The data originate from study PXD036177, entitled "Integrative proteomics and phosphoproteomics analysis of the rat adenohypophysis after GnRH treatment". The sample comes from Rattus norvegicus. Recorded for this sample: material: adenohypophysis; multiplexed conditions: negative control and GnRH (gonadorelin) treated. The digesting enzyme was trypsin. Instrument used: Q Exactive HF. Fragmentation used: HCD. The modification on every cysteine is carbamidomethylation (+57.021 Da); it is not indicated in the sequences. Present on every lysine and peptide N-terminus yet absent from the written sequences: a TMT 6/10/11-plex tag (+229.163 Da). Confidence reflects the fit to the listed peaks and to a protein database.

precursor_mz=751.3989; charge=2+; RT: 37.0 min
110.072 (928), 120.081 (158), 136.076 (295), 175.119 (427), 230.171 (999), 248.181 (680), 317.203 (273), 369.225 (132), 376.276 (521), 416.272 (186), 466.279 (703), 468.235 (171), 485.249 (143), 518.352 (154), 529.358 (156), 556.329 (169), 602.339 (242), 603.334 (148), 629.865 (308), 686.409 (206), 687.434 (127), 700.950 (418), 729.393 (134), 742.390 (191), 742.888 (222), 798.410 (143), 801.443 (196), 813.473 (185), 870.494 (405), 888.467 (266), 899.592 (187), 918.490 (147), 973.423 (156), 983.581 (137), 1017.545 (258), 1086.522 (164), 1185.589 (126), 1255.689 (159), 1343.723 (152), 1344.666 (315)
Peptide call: SVLSANSEYFR
Match confidence: 99%
PTMs: only the fixed ones
Monoisotopic mass: 1500.7775 Da
Error: +3.8 ppm
Bond coverage: 6 of 10
Source protein: Zinc finger and BTB domain-containing protein 11 (Zbtb11, D3ZDP9)
Location: 230-240
Observed mass: 1500.783 Da
Residues whose order the peaks leave open: S4-A5, N6-E8, Y9-F10
Peak labels: 175.119 (y1+ +R), 485.249 (y3+ +YF), 973.423 (y8+), 1086.522 (y9+ +L), 1185.589 (y10+ +V), 317.203 (b1+ +S), 416.272 (b2+ +V), 529.358 (b3+ +L), 687.434 (b5+ +SA), 1017.545 (b8+ +NSE), 870.494 (b7-H2O+), 742.390 (precursor-H2O++), 742.888 (precursor-NH3++), 120.081 (immonium F), 136.076 (immonium Y), 230.171 (tag ion)